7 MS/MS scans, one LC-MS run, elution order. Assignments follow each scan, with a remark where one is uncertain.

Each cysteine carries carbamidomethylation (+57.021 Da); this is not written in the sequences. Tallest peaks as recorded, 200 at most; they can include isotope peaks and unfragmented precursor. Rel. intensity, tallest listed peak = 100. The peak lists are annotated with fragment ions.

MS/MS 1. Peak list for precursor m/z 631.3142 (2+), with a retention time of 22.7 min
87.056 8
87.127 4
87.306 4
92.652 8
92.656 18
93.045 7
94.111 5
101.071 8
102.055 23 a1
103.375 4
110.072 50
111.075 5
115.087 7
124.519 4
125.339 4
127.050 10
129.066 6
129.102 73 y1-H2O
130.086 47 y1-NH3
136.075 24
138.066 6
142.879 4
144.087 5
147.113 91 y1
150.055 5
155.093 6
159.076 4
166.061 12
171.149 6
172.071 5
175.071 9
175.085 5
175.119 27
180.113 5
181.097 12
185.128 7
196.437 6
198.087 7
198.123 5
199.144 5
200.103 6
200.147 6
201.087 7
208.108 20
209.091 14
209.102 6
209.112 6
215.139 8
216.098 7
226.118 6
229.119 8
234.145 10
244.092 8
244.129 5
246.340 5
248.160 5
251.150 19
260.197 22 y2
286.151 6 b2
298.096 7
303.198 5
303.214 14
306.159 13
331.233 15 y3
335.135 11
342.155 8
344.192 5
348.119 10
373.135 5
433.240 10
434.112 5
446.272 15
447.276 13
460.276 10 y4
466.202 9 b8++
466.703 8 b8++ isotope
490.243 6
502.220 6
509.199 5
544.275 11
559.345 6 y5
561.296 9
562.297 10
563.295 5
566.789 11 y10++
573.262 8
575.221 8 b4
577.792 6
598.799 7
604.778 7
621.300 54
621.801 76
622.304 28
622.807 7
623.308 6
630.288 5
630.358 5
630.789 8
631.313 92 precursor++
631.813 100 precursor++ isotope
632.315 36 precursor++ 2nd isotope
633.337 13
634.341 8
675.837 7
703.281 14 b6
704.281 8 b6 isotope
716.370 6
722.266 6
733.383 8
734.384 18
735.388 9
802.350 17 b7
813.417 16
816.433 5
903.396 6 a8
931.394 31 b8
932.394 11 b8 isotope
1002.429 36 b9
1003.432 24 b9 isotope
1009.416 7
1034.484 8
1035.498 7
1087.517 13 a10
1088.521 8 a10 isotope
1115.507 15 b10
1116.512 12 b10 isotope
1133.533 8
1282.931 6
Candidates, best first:
* ERCEGAVEALK 99%
Chemical formula: C51H88N16O19S
Mass error: +0.5 ppm
Bonds covered: 8 of 10
Organism: Sparus aurata

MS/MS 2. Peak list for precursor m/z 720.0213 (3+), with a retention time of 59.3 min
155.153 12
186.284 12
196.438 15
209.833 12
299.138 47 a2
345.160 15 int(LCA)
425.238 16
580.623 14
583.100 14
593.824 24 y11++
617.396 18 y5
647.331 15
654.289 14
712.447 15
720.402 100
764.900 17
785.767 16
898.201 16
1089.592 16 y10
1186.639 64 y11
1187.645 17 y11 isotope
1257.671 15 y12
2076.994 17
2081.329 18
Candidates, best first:
* YYTELCAAPGNSDVTQLKK 60%
* anything else 40%

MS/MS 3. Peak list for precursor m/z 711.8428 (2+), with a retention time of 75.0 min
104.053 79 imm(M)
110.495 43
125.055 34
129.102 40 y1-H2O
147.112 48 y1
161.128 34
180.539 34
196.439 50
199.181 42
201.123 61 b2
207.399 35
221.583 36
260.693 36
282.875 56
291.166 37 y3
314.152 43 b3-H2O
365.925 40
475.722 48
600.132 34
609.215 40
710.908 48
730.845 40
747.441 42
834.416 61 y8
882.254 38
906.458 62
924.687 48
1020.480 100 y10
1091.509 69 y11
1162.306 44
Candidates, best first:
* ISMADADVDLTGSK 90%
Chemical formula: C58H99N15O24S
Mass error: +0.2 ppm
Bonds covered: 6 of 13
Organism: Sparus aurata

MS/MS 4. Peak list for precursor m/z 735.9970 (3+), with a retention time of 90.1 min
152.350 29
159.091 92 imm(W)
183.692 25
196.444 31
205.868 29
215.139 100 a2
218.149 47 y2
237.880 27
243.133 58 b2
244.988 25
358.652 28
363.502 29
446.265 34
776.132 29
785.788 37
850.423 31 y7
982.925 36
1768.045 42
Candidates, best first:
* IEWMESHQDAELEDFQAK 60%
* anything else 40%

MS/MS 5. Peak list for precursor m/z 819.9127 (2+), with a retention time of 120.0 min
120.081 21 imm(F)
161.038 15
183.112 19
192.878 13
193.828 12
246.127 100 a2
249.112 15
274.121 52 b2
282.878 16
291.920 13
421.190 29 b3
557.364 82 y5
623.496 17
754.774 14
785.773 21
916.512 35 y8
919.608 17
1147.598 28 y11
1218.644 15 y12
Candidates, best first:
* CLFASGSPFDPVTLK 90%
Chemical formula: C75H115N17O22S
Mass error: -0.9 ppm
Bonds covered: 5 of 14
Organism: Sparus aurata

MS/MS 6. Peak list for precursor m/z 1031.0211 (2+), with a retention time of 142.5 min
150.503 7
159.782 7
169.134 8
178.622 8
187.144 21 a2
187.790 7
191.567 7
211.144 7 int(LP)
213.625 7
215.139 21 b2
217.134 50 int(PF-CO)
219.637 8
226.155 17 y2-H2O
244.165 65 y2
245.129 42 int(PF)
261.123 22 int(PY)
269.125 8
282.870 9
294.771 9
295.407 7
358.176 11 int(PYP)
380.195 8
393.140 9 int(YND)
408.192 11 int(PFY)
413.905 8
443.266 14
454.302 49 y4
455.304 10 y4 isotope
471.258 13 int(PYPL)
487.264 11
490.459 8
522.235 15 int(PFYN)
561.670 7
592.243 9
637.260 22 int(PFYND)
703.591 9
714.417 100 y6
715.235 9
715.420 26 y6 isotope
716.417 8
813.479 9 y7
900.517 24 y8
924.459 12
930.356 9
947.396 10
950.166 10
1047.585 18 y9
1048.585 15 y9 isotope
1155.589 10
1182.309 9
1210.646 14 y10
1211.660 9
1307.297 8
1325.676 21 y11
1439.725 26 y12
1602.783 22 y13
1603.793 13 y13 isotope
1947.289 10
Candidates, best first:
* TLPFYNDYFSVPYPLPK 99%
Chemical formula: C103H141N19O26
Mass error: -0.9 ppm
Bonds covered: 11 of 16
Organism: Sparus aurata

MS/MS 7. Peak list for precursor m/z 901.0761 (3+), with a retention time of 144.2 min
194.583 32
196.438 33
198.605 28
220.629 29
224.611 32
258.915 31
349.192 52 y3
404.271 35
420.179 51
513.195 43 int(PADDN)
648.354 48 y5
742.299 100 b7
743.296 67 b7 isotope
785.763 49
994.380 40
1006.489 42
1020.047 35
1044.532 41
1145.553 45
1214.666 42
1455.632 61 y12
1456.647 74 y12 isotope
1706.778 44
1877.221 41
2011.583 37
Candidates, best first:
* QTPADDNPIFFPTDSEYDWLMAK 60%
* anything else 40%

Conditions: Sample organism: Sparus aurata. Recorded for this sample: material: skin mucus; treatment: hypoxia. The peptides come from proteins digested with trypsin. Instrument used: Q Exactive.